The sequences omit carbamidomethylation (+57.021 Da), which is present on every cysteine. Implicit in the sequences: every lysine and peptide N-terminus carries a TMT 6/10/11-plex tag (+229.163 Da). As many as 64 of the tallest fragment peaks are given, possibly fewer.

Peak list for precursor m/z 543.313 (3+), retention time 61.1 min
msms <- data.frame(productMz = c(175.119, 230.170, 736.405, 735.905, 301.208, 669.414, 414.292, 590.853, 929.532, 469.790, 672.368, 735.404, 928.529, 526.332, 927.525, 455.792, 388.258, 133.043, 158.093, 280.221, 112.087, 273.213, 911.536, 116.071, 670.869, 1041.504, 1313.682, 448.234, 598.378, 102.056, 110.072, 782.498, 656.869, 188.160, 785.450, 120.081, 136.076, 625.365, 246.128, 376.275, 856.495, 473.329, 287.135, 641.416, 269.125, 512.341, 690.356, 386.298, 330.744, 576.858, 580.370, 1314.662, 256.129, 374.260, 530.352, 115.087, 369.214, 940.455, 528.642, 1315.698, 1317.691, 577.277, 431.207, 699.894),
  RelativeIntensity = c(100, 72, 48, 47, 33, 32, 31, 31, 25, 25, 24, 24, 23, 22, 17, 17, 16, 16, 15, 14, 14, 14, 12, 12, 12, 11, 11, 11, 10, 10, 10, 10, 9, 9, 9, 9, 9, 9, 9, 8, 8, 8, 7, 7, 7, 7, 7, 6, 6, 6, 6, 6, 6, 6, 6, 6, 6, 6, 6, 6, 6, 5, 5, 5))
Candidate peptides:
  KTSYLECIR (confidence 99%)
Mods: only the fixed ones; Chemical formula: C66[13C]8H124N16[15N]2O20S; Calculated monoisotopic mass: 1626.9169 Da; Share of listed intensity explained: 39%; Protein: Serotransferrin (TF, A0ABI7XZV6); Position in protein: 61-69; Species: Felis catus; Observed mass: 1626.917 Da
Peak assignments: 175.119 -> y1, 230.170 -> cleaved tag, 590.853 -> b6 2+, 469.790 -> b4 2+, 526.332 -> b5 2+, 388.258 -> b3 2+, 133.043 -> immonium C(cam), 158.093 -> y1-NH3, 112.087 -> immonium R-NH3, 670.869 -> b7 2+, 1041.504 -> y8, 448.234 -> y3, 102.056 -> immonium E, 136.076 -> immonium Y, 690.356 -> y5, 940.455 -> y7, 577.277 -> y4, 431.207 -> y3-NH3

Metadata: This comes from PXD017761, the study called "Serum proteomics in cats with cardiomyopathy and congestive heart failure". Sample organism: Felis catus. The sample: material: serum. The proteins were cleaved with trypsin. Instrument used: Q Exactive.